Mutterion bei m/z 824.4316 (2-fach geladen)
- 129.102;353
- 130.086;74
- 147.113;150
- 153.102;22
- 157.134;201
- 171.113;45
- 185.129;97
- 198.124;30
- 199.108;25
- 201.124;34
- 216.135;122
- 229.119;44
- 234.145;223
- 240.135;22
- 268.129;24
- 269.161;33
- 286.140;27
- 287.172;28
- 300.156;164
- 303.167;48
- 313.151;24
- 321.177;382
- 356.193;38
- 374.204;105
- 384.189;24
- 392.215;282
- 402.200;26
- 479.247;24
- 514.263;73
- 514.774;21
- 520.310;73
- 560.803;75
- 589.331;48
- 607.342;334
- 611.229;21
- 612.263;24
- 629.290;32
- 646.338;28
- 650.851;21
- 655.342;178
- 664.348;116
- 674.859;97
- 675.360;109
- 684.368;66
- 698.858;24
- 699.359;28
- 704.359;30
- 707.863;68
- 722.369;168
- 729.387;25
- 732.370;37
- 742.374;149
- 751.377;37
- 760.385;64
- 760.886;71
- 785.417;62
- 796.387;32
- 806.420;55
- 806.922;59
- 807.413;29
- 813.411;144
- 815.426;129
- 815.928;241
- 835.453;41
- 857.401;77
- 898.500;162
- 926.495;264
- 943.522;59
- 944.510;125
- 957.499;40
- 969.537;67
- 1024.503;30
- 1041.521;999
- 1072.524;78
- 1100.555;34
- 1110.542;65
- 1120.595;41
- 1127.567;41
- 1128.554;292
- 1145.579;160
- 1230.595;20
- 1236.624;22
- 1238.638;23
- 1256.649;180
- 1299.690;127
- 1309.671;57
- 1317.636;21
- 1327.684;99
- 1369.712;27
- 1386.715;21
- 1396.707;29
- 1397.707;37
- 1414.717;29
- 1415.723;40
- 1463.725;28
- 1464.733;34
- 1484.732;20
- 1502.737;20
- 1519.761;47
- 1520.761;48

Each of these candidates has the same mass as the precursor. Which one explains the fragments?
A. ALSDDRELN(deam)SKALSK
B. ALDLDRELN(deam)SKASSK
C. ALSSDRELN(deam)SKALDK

B.

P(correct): 0.99
Assigned peaks: b9 at 1041.52; y3 at 321.18; y1-H2O at 129.10; y6 at 607.34; b10 at 1128.55; y4 at 392.22; b8 at 926.50; prec-H2O 2+ iso1 at 815.93; y2 at 234.15; a2 at 157.13; b11 at 1256.65; b12-H2O 2+ at 655.34; y7 at 722.37; b3 at 300.16; a8 at 898.50; y1 at 147.11; b14-H2O 2+ at 742.37; b7 at 813.41; prec-H2O 2+ at 815.43; a12 at 1299.69; y2-H2O at 216.14; b12 2+ at 664.35; y12 2+ iso1 at 675.36; y4-H2O at 374.20; b12 at 1327.68; b2 at 185.13; y12 2+ at 674.86; y10 2+ at 560.80; y1-NH3 at 130.09; LDRE internal at 514.26; y5 at 520.31; b13 2+ at 707.86; b6 at 684.37; b10-H2O at 1110.54; a7 at 785.42; b12-H2O at 1309.67; y6-H2O at 589.33; y3-H2O at 303.17; LD internal at 229.12; y8 at 835.45; y10 at 1120.60; b13 iso1 at 1415.72; b14 2+ at 751.38; y13 2+ at 732.37; b13-H2O iso1 at 1397.71; y13 iso1 at 1464.73; a10 at 1100.56; LD-CO internal at 201.12; SKA-H2O internal at 269.16; b7-NH3 at 796.39; y7-H2O at 704.36; b9-NH3 at 1024.50; b13-H2O at 1396.71; b13 at 1414.72; SKA internal at 287.17; b13-H2O 2+ iso1 at 699.36; y13 at 1463.73; N(deam)SKA internal at 402.20; b13-H2O 2+ at 698.86; b11-H2O at 1238.64; a13 at 1386.72; b14-NH3 at 1484.73